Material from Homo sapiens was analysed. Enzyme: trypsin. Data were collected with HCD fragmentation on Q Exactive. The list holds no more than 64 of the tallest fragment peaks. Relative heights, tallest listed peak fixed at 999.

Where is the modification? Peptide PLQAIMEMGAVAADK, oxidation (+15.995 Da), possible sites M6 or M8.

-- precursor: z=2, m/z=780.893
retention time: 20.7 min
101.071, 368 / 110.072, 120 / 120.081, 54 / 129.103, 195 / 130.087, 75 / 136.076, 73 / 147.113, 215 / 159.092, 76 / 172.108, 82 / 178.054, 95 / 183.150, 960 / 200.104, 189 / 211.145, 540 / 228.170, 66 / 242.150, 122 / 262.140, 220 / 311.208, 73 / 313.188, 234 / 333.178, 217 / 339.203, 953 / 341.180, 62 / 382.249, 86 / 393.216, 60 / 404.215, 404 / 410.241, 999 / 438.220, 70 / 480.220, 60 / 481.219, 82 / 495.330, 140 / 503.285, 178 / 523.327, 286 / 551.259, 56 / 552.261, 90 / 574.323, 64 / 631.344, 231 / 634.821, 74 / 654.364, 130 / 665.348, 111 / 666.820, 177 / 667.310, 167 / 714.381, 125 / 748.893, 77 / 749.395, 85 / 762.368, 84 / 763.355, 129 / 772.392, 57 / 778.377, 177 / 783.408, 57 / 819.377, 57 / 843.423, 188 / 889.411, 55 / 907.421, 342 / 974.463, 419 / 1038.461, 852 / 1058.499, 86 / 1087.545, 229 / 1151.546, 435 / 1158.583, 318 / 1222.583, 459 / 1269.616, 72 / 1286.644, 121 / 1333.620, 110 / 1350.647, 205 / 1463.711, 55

PLQAIMEM[+15.9949]GAVAADK, with M8 as the site. The observation of b6 at 654.364, y8 at 778.377 and y9 at 907.421 is consistent with M8 and inconsistent with M6.

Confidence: 99%
Ions assigned: Q immonium (101.071), y1-H2O (129.103), y1-NH3 (130.087), y1 (147.113), internal QA-CO (172.108), a2 (183.150), internal QA (200.104), b2 (211.145), internal LQ (242.150), y2 (262.140), a3 (311.208), internal LQA (313.188), y3 (333.178), b3 (339.203), a4 (382.249), b4-NH3 (393.216), y4 (404.215), b4 (410.241), a5 (495.330), y5 (503.285), b5 (523.327), y6 (574.323), y7 (631.344), b6 (654.364), y13-H2O^2 (666.820), y13-NH3^2 (667.310), y8-CH4SO (714.381), precursor-CH4SO^2 (748.893), precursor-CH4SO^2 13C (749.395), y8 (778.377), b7 (783.408), y9-CH4SO (843.423), y9-H2O (889.411), y9 (907.421), y10-CH4SO (974.463), y10 (1038.461), b10 (1058.499), y11-CH4SO (1087.545), y11 (1151.546), y12-CH4SO (1158.583), y12 (1222.583), y13-CH4SO (1286.644), y13-NH3 (1333.620), y13 (1350.647)